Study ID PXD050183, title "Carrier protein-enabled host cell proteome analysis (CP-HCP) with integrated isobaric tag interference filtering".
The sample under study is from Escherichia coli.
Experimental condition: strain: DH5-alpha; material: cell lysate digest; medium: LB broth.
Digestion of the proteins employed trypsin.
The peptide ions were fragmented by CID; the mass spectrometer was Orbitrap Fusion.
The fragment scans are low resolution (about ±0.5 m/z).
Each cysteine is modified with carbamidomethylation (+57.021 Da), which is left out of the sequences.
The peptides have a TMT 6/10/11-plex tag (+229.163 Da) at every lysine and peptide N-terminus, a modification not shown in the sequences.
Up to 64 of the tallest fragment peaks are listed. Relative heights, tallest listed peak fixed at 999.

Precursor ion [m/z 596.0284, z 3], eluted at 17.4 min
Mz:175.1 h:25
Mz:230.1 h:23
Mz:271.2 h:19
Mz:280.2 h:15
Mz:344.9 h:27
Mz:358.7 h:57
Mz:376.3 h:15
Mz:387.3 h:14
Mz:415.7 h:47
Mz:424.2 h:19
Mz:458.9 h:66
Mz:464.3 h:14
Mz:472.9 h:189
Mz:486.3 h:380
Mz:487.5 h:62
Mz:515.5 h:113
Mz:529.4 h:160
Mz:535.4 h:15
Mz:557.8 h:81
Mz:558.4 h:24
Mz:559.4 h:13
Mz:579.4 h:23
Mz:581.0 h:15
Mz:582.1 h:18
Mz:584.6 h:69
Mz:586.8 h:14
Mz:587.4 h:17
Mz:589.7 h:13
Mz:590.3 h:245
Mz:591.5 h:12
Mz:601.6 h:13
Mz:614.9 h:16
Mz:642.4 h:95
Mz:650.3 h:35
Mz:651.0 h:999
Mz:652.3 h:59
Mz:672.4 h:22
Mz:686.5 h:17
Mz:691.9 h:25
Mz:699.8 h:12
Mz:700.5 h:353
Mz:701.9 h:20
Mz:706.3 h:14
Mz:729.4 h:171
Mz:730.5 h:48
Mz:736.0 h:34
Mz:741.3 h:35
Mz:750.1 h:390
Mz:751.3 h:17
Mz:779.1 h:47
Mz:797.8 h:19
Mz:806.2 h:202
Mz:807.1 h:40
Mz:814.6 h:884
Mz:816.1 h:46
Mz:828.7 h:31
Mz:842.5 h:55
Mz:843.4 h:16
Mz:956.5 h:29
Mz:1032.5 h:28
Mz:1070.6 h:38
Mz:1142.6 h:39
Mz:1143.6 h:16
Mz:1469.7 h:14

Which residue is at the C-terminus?
R, that is, arginine.

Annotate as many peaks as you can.
175.1 y1, 358.7 b2^2+, 415.7 b3^2+, 472.9 b4^2+, 486.3 y4, 487.5 y4 M+1, 529.4 b5^2+, 557.8 b6^2+, 590.3 parent-18^3+, 651.0 b8^2+, 672.4 y6, 700.5 b9^2+, 729.4 y7, 730.5 y7 M+1, 750.1 b10^2+, 806.2 b11^2+, 842.5 y8, 843.4 y8 M+1, 956.5 y9, 1070.6 y10

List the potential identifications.
KENNLGADVVLR
P(correct): 99%
Competing matches: n/a

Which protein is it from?
Valine--tRNA ligase (valS, P07118), residues 456 to 467.

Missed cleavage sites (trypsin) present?
After K1; 1 in total.

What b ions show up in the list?
b2, b3, b4, b5, b6, b8, b9, b10 and b11.

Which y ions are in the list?
y1, y4, y6, y7, y8, y9 and y10.